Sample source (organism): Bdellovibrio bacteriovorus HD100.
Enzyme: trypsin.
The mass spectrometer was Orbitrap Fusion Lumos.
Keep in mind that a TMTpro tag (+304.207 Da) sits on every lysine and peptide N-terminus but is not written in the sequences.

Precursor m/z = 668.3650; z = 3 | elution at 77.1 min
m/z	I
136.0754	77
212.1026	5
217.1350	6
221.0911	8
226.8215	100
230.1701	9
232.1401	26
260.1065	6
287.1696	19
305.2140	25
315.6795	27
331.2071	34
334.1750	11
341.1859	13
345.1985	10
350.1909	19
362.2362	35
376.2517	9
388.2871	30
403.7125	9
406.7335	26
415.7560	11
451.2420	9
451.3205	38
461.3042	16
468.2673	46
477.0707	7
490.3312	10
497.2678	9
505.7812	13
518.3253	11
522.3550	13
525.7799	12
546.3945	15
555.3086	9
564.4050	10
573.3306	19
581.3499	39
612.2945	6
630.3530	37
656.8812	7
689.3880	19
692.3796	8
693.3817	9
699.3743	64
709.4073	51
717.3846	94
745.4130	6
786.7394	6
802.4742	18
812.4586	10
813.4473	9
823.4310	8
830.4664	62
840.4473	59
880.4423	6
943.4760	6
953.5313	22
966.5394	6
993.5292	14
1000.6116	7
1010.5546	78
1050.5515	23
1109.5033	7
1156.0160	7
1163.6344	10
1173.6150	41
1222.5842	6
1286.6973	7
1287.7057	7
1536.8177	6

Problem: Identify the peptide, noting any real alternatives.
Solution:
* GPNGSLYGLMQLHVGR (prob. 0.99)

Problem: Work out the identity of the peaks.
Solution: 136.0754 [imm. Y] | 212.1026 [PN internal] | 221.0911 [YG internal] | 232.1401 [y(2)] | 260.1065 [MQ internal] | 305.2140 [intact tag] | 331.2071 [y(3)] | 334.1750 [LYG internal] | 362.2362 [b(1)] | 451.2420 [y(4)-NH3] | 468.2673 [y(4)] | 497.2678 [y(9)-NH3^2] | 505.7812 [y(9)^2] | 573.3306 [b(3)] | 581.3499 [y(5)] | 630.3530 [b(4)] | 689.3880 [a(5)] | 692.3796 [y(6)-NH3] | 699.3743 [b(5)-H2O] | 709.4073 [y(6)] | 717.3846 [b(5)] | 802.4742 [a(6)] | 812.4586 [b(6)-H2O] | 813.4473 [b(6)-NH3] | 830.4664 [b(6)] | 840.4473 [y(7)] | 953.5313 [y(8)] | 993.5292 [b(7)] | 1010.5546 [y(9)] | 1050.5515 [b(8)] | 1163.6344 [b(9)] | 1173.6150 [y(10)] | 1286.6973 [y(11)] | 1287.7057 [y(11) iso1]